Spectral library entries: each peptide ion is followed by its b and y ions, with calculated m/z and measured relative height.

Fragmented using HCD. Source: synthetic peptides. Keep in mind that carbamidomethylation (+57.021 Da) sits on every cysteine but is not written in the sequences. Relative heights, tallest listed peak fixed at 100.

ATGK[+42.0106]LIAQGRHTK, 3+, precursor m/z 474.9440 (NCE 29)
147.113	3	y1+
173.092	17	b2+
248.160	4	y2+
363.704	2	y6++
385.219	2	y3+
399.222	12	y7++
400.219	3	b4+
455.764	23	y8++
512.307	52	y9++
513.303	5	b5+
588.336	3	b11++
597.359	19	y10++
598.342	9	y5+
625.870	100	y11++
638.860	2	b12++
676.394	20	y12++
726.401	7	y6+
797.438	17	y7+
910.522	8	y8+
1023.606	5	y9+

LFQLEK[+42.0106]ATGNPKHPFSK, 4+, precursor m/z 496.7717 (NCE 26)
147.113	6	y1+
234.145	9	y2+
239.637	7	y4++
261.160	18	b2+
308.166	1	y5++
371.533	5	y10+++
381.213	3	y3+
389.218	29	b3+
395.212	4	y11+++
401.229	6	b6++
420.740	9	y7++
451.914	14	y12+++
477.761	3	y8++
478.266	18	y4+
494.928	4	y13+++
502.302	11	b4+
506.272	22	y9++
532.623	15	y14+++
556.796	70	y10++
575.309	8	y15+++
584.314	5	b15+++
592.315	100	y11++
613.325	5	b16+++
615.325	8	y5+
624.332	12	y16+++
631.345	16	b5+
677.367	32	y12++
741.889	14	y13++
743.420	3	y6+
798.431	16	y14++
801.451	4	b6+
840.473	9	y7+
1112.585	1	y10+

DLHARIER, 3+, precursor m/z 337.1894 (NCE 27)
175.119	8	y1+
229.118	1	b2+
287.177	4	y4++
304.162	2	y2+
322.696	42	y5++
366.177	2	b3+
391.225	100	y6++
417.246	4	y3+
418.225	2	b7++
447.767	6	y7++

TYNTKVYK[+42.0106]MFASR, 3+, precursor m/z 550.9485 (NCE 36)
175.119	13	y1+
262.151	8	y2+
265.118	12	b2+
333.188	22	y3+
379.161	5	b3+
480.257	49	y4+
586.318	10	y9++
611.297	63	y5+
636.842	7	y10++
693.864	7	y11++
707.372	7	b6+
781.403	40	y6+
870.436	2	b7+
944.466	100	y7+
1043.534	70	y8+
1171.629	17	y9+
1272.677	2	y10+

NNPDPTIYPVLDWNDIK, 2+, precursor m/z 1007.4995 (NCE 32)
147.113	6	y1+
229.093	60	b2+
260.197	9	y2+
326.146	5	b3+
375.224	4	y3+
441.173	10	b4+
489.267	9	y4+
550.293	4	y9++
631.824	3	y10++
639.273	2	b6+
675.346	30	y5+
752.357	7	b7+
787.417	11	y13++
790.373	18	y6+
893.457	4	y15++
903.457	17	y7+
915.421	3	b8+
1002.525	5	y8+
1099.578	100	y9+
1262.642	73	y10+
1375.726	11	y11+
1476.773	6	y12+
1573.826	34	y13+
1688.853	2	y14+
1785.906	4	y15+

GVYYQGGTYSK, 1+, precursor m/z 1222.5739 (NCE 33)
147.113	5	y1+
157.097	2	b2+
234.145	26	y2+
320.160	58	b3+
397.208	25	y3+
483.224	16	b4+
498.256	25	y4+
555.277	33	y5+
611.282	5	b5+
612.299	100	y6+
668.304	4	b6+
725.325	3	b7+
740.357	30	y7+
826.373	5	b8+
903.421	35	y8+
989.436	4	b9+
1066.484	25	y9+
1076.468	3	b10+

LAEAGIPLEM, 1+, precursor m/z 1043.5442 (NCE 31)
185.128	4	b2+
279.101	15	y2+
314.171	8	b3+
385.208	4	b4+
392.185	6	y3+
442.230	38	b5+
489.238	100	y4+
555.314	10	b6+
602.322	3	y5+
652.366	3	b7+

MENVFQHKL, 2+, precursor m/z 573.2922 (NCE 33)
132.102	3	y1+
260.197	37	y2+
261.090	100	b2+
336.695	2	y5++
375.133	88	b3+
386.229	5	y6++
397.256	79	y3+
443.251	15	y7++
474.202	15	b4+
507.772	17	y8++
525.314	16	y4+
621.270	3	b5+
672.383	88	y5+
771.451	33	y6+
885.494	76	y7+
1014.537	33	y8+

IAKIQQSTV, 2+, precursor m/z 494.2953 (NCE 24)
118.086	32	y1+
185.128	60	b2+
219.134	100	y2+
306.166	26	y3+
313.223	14	b3+
341.716	10	b6++
385.232	16	b7++
426.307	31	b4+
434.225	48	y4+
435.756	31	b8++
554.366	50	b5+
562.283	20	y5+
675.367	17	y6+
682.425	65	b6+
769.457	69	b7+
803.462	98	y7+
870.504	36	b8+
874.499	76	y8+

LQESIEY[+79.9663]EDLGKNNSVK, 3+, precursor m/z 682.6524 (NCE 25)
147.113	4	y1+
242.150	37	b2+
371.193	8	b3+
430.253	2	y8++
458.225	1	b4+
561.299	2	y5+
673.803	15	y11++
738.324	20	y12++
746.416	8	y7+
794.866	15	y13++
838.382	44	y14++
859.500	3	y8+
902.904	100	y15++
966.933	4	y16++
974.527	1	y9+
1103.569	1	y10+

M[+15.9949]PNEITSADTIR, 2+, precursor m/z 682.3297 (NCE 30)
175.119	8	y1+
245.095	12	b2+
288.203	2	y2+
359.138	6	b3+
389.251	21	y3+
488.181	12	b4+
504.278	9	y4+
575.315	12	y5+
601.265	6	b5+
608.812	17	y11++
662.347	38	y6+
702.313	1	b6+
763.394	100	y7+
876.479	44	y8+
1005.521	42	y9+
1119.564	29	y10+
1216.617	10	y11+

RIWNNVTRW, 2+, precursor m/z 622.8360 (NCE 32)
205.097	52	y1+
270.192	20	b2+
342.682	8	b5++
361.198	9	y2+
442.741	13	b7++
456.272	11	b3+
462.246	13	y3+
520.791	100	b8++
561.314	11	y4+
570.315	28	b4+
675.357	15	y5+
684.358	58	b5+
783.426	58	b6+
789.400	42	y6+
884.474	55	b7+
975.480	80	y7+
1088.564	51	y8+

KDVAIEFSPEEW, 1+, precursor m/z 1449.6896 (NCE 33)
205.097	6	y1+
244.129	72	b2+
334.140	14	y2+
343.198	36	b3+
414.235	56	b4+
527.319	79	b5+
560.235	100	y4+
647.267	26	y5+
656.361	62	b6+
803.430	50	b7+
890.462	63	b8+
1245.600	7	b11+

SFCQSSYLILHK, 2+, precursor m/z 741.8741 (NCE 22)
147.113	7	y1+
284.172	9	y2+
395.138	17	b3+
397.256	35	y3+
510.340	7	y4+
624.824	100	y10++
698.358	7	y11++
786.487	6	y6+
873.519	7	y7+
960.551	23	y8+
1086.492	8	b9+
1088.610	22	y9+
1248.641	18	y10+
1336.635	8	b11+